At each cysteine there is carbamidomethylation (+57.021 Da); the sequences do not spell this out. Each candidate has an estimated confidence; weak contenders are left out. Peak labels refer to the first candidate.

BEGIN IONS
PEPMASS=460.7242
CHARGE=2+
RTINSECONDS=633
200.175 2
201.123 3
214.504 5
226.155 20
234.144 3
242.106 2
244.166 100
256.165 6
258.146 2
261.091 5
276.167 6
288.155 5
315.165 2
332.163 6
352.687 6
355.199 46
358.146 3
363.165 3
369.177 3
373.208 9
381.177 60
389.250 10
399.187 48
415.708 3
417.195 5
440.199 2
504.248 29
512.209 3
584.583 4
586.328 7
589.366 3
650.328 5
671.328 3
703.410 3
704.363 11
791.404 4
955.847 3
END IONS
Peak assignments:
244.166  y2
373.208  y3
504.248  y4
704.363  y5
352.687  y5^2
791.404  y6
417.195  b3
226.155  y2-H2O
355.199  y3-H2O
399.187  b3-H2O
261.091  internal ME
288.155  internal SK[+72.0211]
332.163  internal K[+72.0211]M
358.146  internal MEP
Top hit: ESK[+72.0211]MEPK
Confidence in the match: 75%

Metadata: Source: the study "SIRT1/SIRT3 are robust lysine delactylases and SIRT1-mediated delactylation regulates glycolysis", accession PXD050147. organism=Homo sapiens. Experimental condition: strain: HepG2; material: cells; health: hepatoblastoma; genotype: SIRT1 knockout; extract: lysine lactylation peptide enrichment (pan anti-Kla). For digestion, trypsin was used. For these measurements the instrument was Q Exactive HF and fragmentation was done by HCD.